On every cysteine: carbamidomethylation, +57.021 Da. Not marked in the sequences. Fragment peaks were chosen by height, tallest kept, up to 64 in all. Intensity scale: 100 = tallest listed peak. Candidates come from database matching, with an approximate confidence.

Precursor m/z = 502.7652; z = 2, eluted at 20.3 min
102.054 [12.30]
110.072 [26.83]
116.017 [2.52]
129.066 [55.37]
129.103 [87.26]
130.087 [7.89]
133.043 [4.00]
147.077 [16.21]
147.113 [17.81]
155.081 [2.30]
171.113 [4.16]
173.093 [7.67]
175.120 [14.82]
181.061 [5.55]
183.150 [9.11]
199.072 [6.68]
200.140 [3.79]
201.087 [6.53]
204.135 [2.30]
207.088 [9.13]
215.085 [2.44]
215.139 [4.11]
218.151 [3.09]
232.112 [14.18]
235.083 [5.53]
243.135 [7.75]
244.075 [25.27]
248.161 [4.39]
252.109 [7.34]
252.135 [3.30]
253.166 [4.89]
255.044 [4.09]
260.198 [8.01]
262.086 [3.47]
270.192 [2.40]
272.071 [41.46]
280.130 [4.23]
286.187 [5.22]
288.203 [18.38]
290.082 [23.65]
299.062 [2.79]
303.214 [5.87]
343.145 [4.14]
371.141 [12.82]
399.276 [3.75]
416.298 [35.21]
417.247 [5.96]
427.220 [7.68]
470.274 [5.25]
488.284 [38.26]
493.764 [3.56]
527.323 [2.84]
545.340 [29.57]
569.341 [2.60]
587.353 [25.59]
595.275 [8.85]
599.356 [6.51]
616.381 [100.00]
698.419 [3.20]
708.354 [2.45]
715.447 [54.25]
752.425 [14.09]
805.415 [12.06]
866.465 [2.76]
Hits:
1. ECVAELRK: 0.99
Mods: only the fixed ones
Error: +3.8 ppm
Intensity explained: 56%
Cleavages seen: 6 of 7
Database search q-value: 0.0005
Residues the ladder does not order: E1-C2
Fragment annotation: 102.054 (a_1); 129.103 (y_1-H2O); 130.087 (y_1-NH3); 133.043 (imm C(cam)); 147.113 (y_1); 171.113 (internal VA); 173.093 (internal AE-CO); 201.087 (internal AE); 215.139 (internal EL-CO); 243.135 (internal EL); 262.086 (a_2); 270.192 (internal LR); 272.071 (b_2-H2O); 286.187 (y_2-NH3); 290.082 (b_2); 303.214 (y_2); 371.141 (b_3-H2O); 399.276 (y_3-NH3); 416.298 (y_3); 470.274 (internal AELR); 493.764 (precursor-H2O++); 545.340 (y_4); 599.356 (y_5-NH3); 616.381 (y_5); 698.419 (y_6-NH3); 715.447 (y_6)

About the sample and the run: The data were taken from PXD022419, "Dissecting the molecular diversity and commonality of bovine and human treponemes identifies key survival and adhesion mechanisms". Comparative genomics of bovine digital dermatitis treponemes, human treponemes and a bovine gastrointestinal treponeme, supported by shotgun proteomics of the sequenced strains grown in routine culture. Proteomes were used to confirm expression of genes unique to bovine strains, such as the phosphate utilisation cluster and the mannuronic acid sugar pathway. The sample: material: cell pellet. The enzyme used for digestion was trypsin. Spectra were acquired on Q Exactive.